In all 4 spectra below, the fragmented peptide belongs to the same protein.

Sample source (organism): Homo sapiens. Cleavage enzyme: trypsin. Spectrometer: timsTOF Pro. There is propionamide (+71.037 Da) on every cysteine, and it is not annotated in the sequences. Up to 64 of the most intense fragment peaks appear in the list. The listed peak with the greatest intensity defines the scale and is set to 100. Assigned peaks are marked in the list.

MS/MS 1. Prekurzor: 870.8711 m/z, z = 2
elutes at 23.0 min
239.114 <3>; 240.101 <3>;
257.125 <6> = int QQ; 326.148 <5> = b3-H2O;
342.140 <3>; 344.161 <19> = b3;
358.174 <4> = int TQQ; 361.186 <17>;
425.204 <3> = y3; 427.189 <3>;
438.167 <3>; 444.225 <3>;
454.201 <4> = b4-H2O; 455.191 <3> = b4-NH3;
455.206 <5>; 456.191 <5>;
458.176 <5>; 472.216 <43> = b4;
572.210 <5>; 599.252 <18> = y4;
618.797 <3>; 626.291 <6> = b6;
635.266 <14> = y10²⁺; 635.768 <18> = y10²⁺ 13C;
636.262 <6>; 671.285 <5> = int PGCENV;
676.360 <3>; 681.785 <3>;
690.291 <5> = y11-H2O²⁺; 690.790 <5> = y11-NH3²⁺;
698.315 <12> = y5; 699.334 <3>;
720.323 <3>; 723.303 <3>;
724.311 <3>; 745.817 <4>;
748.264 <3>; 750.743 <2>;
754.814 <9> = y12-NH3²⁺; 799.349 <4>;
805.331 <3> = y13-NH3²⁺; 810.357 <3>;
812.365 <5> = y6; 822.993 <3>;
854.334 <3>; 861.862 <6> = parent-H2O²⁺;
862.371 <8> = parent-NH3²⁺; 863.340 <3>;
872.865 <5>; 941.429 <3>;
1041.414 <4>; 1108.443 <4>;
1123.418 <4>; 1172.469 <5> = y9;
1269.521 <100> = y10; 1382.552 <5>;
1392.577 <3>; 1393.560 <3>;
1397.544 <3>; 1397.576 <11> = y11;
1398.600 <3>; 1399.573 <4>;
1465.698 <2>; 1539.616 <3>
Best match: NTQQPGCENVCYDK (0.99)

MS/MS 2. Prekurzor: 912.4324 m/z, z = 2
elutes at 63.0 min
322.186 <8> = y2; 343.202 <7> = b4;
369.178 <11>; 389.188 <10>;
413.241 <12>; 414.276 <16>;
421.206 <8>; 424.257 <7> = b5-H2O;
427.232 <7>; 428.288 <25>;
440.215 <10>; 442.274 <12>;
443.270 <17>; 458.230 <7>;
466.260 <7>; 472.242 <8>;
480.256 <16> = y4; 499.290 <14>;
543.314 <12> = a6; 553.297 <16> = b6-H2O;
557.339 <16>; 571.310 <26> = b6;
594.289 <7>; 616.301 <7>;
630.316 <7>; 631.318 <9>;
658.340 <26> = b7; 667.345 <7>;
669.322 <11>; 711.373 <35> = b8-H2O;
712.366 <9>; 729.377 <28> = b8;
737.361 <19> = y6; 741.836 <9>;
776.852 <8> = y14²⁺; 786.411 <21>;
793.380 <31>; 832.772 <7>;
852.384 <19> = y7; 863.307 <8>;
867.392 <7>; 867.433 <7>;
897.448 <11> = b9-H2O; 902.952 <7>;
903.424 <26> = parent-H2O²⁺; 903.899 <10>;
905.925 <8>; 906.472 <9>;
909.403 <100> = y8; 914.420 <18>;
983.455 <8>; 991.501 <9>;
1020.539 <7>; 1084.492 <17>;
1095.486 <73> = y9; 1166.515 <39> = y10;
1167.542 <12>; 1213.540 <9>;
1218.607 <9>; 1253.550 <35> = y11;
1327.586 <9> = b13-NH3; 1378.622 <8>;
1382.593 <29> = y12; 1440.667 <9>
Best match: LGTAVESAWGDEQSAFR (0.99)

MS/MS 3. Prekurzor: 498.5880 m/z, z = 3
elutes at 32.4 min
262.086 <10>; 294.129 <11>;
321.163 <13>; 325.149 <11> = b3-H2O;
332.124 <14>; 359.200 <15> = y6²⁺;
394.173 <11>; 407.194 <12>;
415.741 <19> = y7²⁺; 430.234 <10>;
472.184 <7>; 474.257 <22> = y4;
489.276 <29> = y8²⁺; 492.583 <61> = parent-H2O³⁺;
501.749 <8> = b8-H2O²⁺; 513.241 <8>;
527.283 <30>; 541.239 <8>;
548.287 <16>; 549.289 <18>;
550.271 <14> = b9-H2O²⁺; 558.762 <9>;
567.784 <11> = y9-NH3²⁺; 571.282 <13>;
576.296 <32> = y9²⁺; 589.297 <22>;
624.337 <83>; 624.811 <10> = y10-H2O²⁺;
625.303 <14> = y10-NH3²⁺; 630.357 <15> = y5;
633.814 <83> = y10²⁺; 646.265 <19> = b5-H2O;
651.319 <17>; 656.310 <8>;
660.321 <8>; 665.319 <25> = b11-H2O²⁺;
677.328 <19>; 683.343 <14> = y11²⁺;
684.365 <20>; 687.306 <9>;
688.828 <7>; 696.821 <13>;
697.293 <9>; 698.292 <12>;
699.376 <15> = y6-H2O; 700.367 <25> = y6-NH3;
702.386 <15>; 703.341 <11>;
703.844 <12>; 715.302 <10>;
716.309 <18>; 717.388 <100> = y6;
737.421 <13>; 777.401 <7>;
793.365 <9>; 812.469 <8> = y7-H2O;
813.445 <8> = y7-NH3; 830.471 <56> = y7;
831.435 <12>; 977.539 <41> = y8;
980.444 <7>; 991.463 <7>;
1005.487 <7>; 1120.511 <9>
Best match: QVDCFLSRPTEK (0.99)

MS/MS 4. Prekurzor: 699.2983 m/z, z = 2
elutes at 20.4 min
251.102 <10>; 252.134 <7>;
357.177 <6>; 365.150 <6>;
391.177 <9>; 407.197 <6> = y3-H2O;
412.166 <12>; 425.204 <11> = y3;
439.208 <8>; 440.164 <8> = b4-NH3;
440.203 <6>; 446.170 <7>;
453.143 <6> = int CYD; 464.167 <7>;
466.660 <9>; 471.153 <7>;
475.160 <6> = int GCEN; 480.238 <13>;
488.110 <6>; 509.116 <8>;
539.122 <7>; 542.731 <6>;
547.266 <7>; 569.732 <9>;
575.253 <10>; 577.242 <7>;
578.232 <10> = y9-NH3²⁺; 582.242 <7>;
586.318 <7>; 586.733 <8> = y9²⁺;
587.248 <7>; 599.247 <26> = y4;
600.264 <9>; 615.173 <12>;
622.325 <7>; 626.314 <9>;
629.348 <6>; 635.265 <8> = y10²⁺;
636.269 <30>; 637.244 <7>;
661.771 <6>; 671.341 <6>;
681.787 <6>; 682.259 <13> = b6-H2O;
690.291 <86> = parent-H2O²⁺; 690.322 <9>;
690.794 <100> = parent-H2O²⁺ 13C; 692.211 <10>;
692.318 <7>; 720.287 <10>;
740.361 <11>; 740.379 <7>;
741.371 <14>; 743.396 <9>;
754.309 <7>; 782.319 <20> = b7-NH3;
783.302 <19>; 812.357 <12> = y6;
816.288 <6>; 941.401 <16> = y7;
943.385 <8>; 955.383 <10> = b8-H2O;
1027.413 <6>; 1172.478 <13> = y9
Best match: QPGCENVCYDK (0.99)

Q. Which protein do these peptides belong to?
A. Gap junction alpha-1 protein (GJA1, P17302).

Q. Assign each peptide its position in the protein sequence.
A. LGTAVESAWGDEQSAFR (37-53), NTQQPGCENVCYDK (55-68), QPGCENVCYDK (58-68), QVDCFLSRPTEK (195-206).

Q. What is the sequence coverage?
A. Out of 382 residues, 43; that is 11%.